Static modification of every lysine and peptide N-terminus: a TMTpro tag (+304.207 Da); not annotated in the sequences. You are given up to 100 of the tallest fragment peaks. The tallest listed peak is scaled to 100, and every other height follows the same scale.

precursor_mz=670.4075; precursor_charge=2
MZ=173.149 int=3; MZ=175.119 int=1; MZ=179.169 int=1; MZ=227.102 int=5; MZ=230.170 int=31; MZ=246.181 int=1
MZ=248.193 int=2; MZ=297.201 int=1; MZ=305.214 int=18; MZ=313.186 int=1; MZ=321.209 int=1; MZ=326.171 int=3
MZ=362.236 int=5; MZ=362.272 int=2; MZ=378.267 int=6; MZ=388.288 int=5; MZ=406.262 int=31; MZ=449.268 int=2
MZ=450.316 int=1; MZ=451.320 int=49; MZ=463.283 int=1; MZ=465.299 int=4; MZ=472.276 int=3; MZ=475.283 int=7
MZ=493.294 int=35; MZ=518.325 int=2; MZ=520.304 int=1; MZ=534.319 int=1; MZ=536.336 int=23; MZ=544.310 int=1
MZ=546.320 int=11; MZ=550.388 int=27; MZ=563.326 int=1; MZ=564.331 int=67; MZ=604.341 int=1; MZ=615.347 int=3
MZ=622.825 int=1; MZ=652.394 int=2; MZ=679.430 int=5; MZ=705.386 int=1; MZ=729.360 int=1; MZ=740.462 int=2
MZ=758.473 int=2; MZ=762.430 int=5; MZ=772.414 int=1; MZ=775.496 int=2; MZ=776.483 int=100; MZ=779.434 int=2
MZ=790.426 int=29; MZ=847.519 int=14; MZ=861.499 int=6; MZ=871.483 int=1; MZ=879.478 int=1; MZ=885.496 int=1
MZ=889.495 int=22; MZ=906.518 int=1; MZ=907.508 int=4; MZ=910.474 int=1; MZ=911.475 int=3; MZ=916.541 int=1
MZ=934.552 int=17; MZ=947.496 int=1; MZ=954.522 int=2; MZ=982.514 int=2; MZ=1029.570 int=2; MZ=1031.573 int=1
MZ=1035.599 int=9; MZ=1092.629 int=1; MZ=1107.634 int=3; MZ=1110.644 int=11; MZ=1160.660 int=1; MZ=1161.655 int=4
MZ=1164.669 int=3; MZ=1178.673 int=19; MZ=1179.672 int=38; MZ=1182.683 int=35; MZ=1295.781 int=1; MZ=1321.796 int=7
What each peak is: 227.102: int(PE), 305.214: tag ion, 326.171: int(PEV), 378.267: a1, 406.262: b1, 451.320: y1, 465.299: a2, 475.283: b2-H2O, 493.294: b2, 536.336: a3, 546.320: b3-H2O, 550.388: y2, 564.331: b3, 679.430: y3, 758.473: y4-H2O, 762.430: a5, 772.414: b5-H2O, 776.483: y4, 790.426: b5, 847.519: y5, 861.499: a6, 871.483: b6-H2O, 889.495: b6, 916.541: y6-H2O, 934.552: y6
Shortlist:
1. TSAPEVK (99%)
Mods: only the fixed ones
Calculated mass: 1338.8004 Da
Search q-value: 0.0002
Taxon: Mus musculus

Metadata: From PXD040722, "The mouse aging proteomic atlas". In terms of species, the sample is from Mus musculus. Conditions of this sample: strain: C57BL/6J; genotype: wild type; mixed in run: ages 6, 15, 24 and 30 months. enzyme=trypsin. These spectra were measured on Orbitrap Fusion Lumos.